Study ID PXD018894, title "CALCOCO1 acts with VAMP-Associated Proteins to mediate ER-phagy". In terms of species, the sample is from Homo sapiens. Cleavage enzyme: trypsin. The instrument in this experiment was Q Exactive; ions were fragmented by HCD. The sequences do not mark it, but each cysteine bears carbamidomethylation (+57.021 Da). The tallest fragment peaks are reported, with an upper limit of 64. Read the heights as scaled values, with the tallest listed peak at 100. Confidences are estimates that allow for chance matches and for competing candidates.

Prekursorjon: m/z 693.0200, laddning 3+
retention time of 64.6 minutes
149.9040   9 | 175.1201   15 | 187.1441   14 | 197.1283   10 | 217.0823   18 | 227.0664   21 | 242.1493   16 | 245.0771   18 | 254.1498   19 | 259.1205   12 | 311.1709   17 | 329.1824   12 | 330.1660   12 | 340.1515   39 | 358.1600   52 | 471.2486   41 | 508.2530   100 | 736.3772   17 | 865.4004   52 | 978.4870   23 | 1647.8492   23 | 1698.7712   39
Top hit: [+42.0106]-DSLIQSLATQLELDGFER 0.40
Precursor neutral mass: 2076.038 Da
Marked peaks:
149.9040   9 = n/a | 175.1201   15 = y1 | 187.1441   14 = n/a | 197.1283   10 = n/a | 217.0823   18 = a2 | 227.0664   21 = b2-H2O | 242.1493   16 = int(IQ) | 245.0771   18 = b2 | 254.1498   19 = n/a | 259.1205   12 = n/a | 311.1709   17 = int(IQS-H2O) | 329.1824   12 = int(IQS) | 330.1660   12 = a3 | 340.1515   39 = b3-H2O | 358.1600   52 = b3 | 471.2486   41 = b4 | 508.2530   100 = y4 | 736.3772   17 = n/a | 865.4004   52 = y7 | 978.4870   23 = y8 | 1647.8492   23 = n/a | 1698.7712   39 = n/a